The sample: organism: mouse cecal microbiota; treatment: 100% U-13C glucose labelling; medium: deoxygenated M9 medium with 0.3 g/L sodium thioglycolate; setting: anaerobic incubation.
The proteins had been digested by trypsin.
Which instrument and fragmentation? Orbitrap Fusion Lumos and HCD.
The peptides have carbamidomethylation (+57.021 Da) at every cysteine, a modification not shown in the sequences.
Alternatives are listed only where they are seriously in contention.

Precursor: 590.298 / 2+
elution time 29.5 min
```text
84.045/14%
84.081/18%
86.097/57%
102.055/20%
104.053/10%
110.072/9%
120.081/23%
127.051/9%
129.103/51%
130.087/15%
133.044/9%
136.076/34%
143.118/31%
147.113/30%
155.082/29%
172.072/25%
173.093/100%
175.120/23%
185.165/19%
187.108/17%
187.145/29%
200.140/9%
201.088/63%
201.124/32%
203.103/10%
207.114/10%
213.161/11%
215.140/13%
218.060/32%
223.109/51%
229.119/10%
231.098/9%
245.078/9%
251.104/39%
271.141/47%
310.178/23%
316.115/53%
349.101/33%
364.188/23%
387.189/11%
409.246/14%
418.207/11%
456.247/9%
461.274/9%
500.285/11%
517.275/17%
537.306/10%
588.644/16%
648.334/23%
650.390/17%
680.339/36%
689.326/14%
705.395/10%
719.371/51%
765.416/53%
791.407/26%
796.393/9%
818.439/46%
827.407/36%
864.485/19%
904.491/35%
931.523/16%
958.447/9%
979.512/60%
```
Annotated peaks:
y1 +K	147.113
y2 +Y	310.178
y3 +V	409.246
y4 +Q	537.306
y5 +L	650.390
y6 +D	765.416
y7 +V	864.485
y8 +D	979.512
b2 +AE	201.088
b3 +D	316.115
y1-18	129.103
y1-17	130.087
a2	173.093
VDLQ internal	456.247
E-18 immonium	84.045
K-17 immonium	84.081
L/I immonium	86.097
E immonium	102.055
Y immonium	136.076
Sequence: AEDVDLQVYK (prob. 0.99)
Modified residues: none | Matched intensity: 41% | Bonds covered: 8 of 9 | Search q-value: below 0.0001 | Observed mass: 1178.581 Da